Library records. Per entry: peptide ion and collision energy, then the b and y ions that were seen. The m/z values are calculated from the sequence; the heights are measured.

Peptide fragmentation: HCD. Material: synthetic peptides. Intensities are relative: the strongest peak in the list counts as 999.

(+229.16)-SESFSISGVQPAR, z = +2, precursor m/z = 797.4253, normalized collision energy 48
175.119 Th / 999 y1
246.156 Th / 40 y2
317.202 Th / 480 b1
343.209 Th / 460 y3
446.245 Th / 659 b2
471.267 Th / 70 y4
533.277 Th / 659 b3
570.336 Th / 30 y5
627.357 Th / 110 y6
680.345 Th / 529 b4
714.389 Th / 120 y7
767.377 Th / 769 b5
827.473 Th / 40 y8
880.461 Th / 140 b6
914.505 Th / 70 y9
967.493 Th / 140 b7
1024.515 Th / 190 b8
1061.574 Th / 30 y10
1123.583 Th / 30 b9
1148.606 Th / 80 y11

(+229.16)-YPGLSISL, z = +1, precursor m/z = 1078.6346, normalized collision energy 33
219.134 Th / 40 y2
332.218 Th / 10 y3
393.234 Th / 999 b1
419.250 Th / 10 y4
490.286 Th / 50 b2
532.334 Th / 10 y5
547.308 Th / 130 b3
660.392 Th / 160 b4
686.408 Th / 320 y7
747.424 Th / 220 b5
860.508 Th / 70 b6
947.540 Th / 20 b7

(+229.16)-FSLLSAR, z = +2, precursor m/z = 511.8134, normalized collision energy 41
175.119 Th / 999 y1
246.156 Th / 120 y2
333.188 Th / 110 y3
377.239 Th / 260 b1
446.272 Th / 150 y4
464.271 Th / 689 b2
559.356 Th / 200 y5
577.355 Th / 999 b3
646.388 Th / 280 y6
690.439 Th / 470 b4
777.471 Th / 260 b5

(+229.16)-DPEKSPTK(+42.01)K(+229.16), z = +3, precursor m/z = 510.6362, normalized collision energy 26
273.694 Th / 30 y2++
324.218 Th / 30 y3++
350.197 Th / 440 b4++
372.744 Th / 999 y4++
376.276 Th / 280 y1
393.713 Th / 549 b5++
416.260 Th / 250 y5++
442.240 Th / 60 b6++
492.764 Th / 120 b7++
546.381 Th / 220 y2
577.816 Th / 110 b8++
647.429 Th / 150 y3
699.387 Th / 110 b4
744.482 Th / 519 y4
786.419 Th / 250 b5
831.514 Th / 150 y5

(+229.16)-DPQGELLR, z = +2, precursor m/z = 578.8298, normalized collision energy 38
175.119 Th / 549 y1
288.203 Th / 40 y2
345.197 Th / 999 b1
401.287 Th / 140 y3
406.735 Th / 30 y7++
442.250 Th / 20 b2
570.308 Th / 100 b3
587.351 Th / 40 y5
627.330 Th / 60 b4
715.410 Th / 10 y6
756.373 Th / 210 b5
812.462 Th / 659 y7
869.457 Th / 110 b6
982.541 Th / 30 b7

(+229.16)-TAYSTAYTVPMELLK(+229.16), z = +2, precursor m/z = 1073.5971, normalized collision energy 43
331.218 Th / 889 b1
376.276 Th / 999 y1
402.255 Th / 999 b2
489.360 Th / 410 y2
565.318 Th / 629 b3
602.444 Th / 200 y3
652.350 Th / 470 b4
753.398 Th / 509 b5
824.435 Th / 569 b6
862.527 Th / 30 y5
959.580 Th / 320 y6
987.498 Th / 280 b7
1058.648 Th / 30 y7
1088.546 Th / 130 b8

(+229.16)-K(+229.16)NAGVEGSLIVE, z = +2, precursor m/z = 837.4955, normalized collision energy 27
148.060 Th / 20 y1
247.129 Th / 60 y2
360.213 Th / 10 y3
529.324 Th / 90 b6++
557.835 Th / 40 b7++
587.428 Th / 10 b1
601.351 Th / 390 b8++
657.893 Th / 919 b9++
714.435 Th / 999 b10++
763.969 Th / 529 b11++
772.508 Th / 20 b3
928.598 Th / 20 b5
1057.641 Th / 20 b6
1201.694 Th / 30 b8
1314.778 Th / 50 b9
1427.862 Th / 20 b10

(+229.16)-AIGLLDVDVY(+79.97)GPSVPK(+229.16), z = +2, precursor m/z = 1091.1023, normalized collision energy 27
301.207 Th / 70 b1
376.276 Th / 330 y1
414.291 Th / 150 b2
473.328 Th / 999 y2
572.397 Th / 60 y3
584.397 Th / 110 b4
697.481 Th / 110 b5
756.482 Th / 100 y5
812.508 Th / 220 b6
813.503 Th / 120 y6
911.576 Th / 120 b7
1026.603 Th / 170 b8
1056.533 Th / 90 y7
1125.672 Th / 100 b9
1155.601 Th / 90 y8
1270.628 Th / 70 y9
1368.701 Th / 60 b10
1369.697 Th / 160 y10
1708.876 Th / 90 b14

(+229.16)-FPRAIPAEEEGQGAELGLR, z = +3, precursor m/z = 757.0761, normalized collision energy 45
175.119 Th / 999 y1
288.203 Th / 90 y2
315.700 Th / 749 b3++
345.224 Th / 260 y3
351.218 Th / 150 b4++
377.239 Th / 969 b1
407.760 Th / 110 b5++
456.287 Th / 110 b6++
458.309 Th / 679 y4
474.291 Th / 40 b2
491.805 Th / 160 b7++
556.327 Th / 370 b8++
587.351 Th / 140 y5
620.848 Th / 350 b9++
630.393 Th / 170 b3
658.388 Th / 160 y6
701.430 Th / 110 b4
713.880 Th / 200 b11++
715.410 Th / 450 y7
777.909 Th / 170 b12++
806.420 Th / 270 b13++
814.514 Th / 120 b5
841.939 Th / 70 b14++
843.468 Th / 90 y8
898.469 Th / 10 y17++
900.490 Th / 539 y9
906.460 Th / 40 b15++
911.566 Th / 10 b6
946.995 Th / 50 y18++
982.604 Th / 60 b7
1029.532 Th / 260 y10
1048.055 Th / 20 b18++
1111.646 Th / 140 b8
1158.575 Th / 200 y11
1240.689 Th / 90 b9
1287.618 Th / 110 y12
1358.655 Th / 90 y13
1369.731 Th / 60 b10
1426.753 Th / 70 b11
1455.707 Th / 340 y14
1568.792 Th / 30 y15
1639.829 Th / 30 y16

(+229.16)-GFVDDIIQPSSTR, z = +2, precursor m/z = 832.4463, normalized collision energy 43
175.119 Th / 220 y1
276.167 Th / 50 y2
287.192 Th / 260 b1
363.199 Th / 50 y3
434.260 Th / 240 b2
450.231 Th / 20 y4
533.328 Th / 100 b3
547.283 Th / 230 y5
648.355 Th / 250 b4
675.342 Th / 50 y6
763.382 Th / 999 b5
788.426 Th / 50 y7
876.466 Th / 270 b6
901.510 Th / 320 y8
989.551 Th / 100 b7
1016.537 Th / 190 y9
1117.609 Th / 50 b8
1131.564 Th / 40 y10
1230.632 Th / 40 y11

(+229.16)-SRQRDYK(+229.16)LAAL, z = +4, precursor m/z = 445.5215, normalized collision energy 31
132.102 Th / 459 y1
203.139 Th / 297 y2
237.155 Th / 81 b2++
253.159 Th / 27 b4+++
291.502 Th / 945 b5+++
379.235 Th / 54 b4++
436.749 Th / 243 b5++
464.942 Th / 81 b7+++
488.295 Th / 81 y10+++
502.637 Th / 297 b8+++
526.316 Th / 999 b9+++
549.995 Th / 864 b10+++
653.888 Th / 81 y9++
907.581 Th / 162 y6

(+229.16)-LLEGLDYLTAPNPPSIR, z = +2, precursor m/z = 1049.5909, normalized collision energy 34
175.119 Th / 250 y1
288.203 Th / 40 y2
343.254 Th / 989 b1
375.235 Th / 20 y3
456.338 Th / 569 b2
472.288 Th / 80 y4
569.341 Th / 599 y5
585.381 Th / 689 b3
642.402 Th / 300 b4
683.383 Th / 40 y6
755.486 Th / 240 b5
780.436 Th / 599 y7
851.473 Th / 300 y8
870.513 Th / 999 b6
952.521 Th / 310 y9
1033.577 Th / 330 b7
1065.605 Th / 200 y10
1146.661 Th / 290 b8
1228.668 Th / 739 y11
1247.708 Th / 200 b9
1318.746 Th / 260 b10
1343.695 Th / 230 y12
1456.779 Th / 70 y13
1513.801 Th / 290 y14
1529.841 Th / 110 b12
1642.844 Th / 160 y15
1755.928 Th / 150 y16
1924.063 Th / 10 b16

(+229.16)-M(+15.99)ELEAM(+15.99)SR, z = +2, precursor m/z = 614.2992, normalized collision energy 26
175.119 Th / 410 y1
262.151 Th / 120 y2
377.206 Th / 270 b1
480.223 Th / 949 y4
506.248 Th / 360 b2
609.266 Th / 120 y5
619.332 Th / 190 b3
722.350 Th / 440 y6
748.375 Th / 999 b4
819.412 Th / 310 b5
966.447 Th / 280 b6
1053.479 Th / 160 b7